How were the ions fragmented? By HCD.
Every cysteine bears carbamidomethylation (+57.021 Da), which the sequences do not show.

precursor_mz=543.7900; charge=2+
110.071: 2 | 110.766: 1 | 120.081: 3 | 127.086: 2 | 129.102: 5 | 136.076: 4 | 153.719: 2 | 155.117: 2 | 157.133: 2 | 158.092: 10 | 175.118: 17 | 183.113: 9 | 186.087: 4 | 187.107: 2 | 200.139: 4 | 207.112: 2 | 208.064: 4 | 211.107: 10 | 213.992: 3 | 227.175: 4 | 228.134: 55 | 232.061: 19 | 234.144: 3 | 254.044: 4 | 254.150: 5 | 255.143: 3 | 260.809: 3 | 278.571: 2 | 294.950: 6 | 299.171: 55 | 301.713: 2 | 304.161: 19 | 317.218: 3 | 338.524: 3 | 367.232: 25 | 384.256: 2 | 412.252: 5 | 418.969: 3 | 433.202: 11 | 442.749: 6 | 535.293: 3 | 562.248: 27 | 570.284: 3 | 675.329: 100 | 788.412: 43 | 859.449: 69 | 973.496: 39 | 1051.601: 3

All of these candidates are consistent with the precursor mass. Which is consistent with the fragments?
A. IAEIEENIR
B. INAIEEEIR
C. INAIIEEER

C (INAIIEEER). How many b and y ions does each candidate match? 2 for A, 8 for B and 11 for C.

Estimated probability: 99%
Peak annotations:
y1: 175.118
y2: 304.161
y3: 433.202
y4: 562.248
y5: 675.329
y6: 788.412
y7: 859.449
y8: 973.496
b2: 228.134
b3: 299.171
b4: 412.252
y1-NH3: 158.092
b2-NH3: 211.107
a2: 200.139
int(NA): 186.087
int(II): 227.175